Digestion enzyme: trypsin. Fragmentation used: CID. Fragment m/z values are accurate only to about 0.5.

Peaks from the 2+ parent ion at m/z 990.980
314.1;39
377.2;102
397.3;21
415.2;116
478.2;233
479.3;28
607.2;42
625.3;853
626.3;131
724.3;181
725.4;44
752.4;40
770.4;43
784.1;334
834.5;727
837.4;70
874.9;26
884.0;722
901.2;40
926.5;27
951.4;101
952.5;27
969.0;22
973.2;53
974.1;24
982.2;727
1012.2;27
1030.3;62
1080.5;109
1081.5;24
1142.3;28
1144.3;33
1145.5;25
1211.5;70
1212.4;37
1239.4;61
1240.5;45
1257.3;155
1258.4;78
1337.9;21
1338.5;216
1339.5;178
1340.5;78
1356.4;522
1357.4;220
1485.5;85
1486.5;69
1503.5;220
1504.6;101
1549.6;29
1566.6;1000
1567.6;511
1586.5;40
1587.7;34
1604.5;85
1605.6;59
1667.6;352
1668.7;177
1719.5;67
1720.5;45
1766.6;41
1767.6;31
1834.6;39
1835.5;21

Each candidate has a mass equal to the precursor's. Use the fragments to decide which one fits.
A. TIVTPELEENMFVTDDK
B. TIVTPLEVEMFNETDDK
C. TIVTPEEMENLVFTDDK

C, sequence TIVTPEEMENLVFTDDK.

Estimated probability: 0.99
Peak identities:
* 314.1 = b3+
* 377.2 = y3+
* 397.3 = b4-H2O+
* 415.2 = b4+
* 478.2 = y4+
* 479.3 = y4+ isotope
* 607.2 = y5-H2O+
* 625.3 = y5+
* 626.3 = y5+ isotope
* 724.3 = y6+
* 725.4 = y6+ isotope
* 752.4 = b7-H2O+
* 770.4 = b7+
* 784.1 = y13++
* 834.5 = y14++
* 837.4 = y7+
* 874.9 = y15-H2O++
* 884.0 = y15++
* 901.2 = b8+
* 951.4 = y8+
* 952.5 = y8+ isotope
* 982.2 = parent-H2O++
* 1030.3 = b9+
* 1080.5 = y9+
* 1081.5 = y9+ isotope
* 1144.3 = b10+
* 1211.5 = y10+
* 1212.4 = y10+ isotope
* 1257.3 = b11+
* 1258.4 = b11+ isotope
* 1338.5 = b12-H2O+
* 1339.5 = b12-H2O+ isotope
* 1356.4 = b12+
* 1357.4 = b12+ isotope
* 1485.5 = b13-H2O+
* 1503.5 = b13+
* 1504.6 = b13+ isotope
* 1549.6 = y13-NH3+
* 1566.6 = y13+
* 1567.6 = y13+ isotope
* 1604.5 = b14+
* 1605.6 = b14+ isotope
* 1667.6 = y14+
* 1668.7 = y14+ isotope
* 1766.6 = y15+
* 1767.6 = y15+ isotope
* 1834.6 = b16+
* 1835.5 = b16+ isotope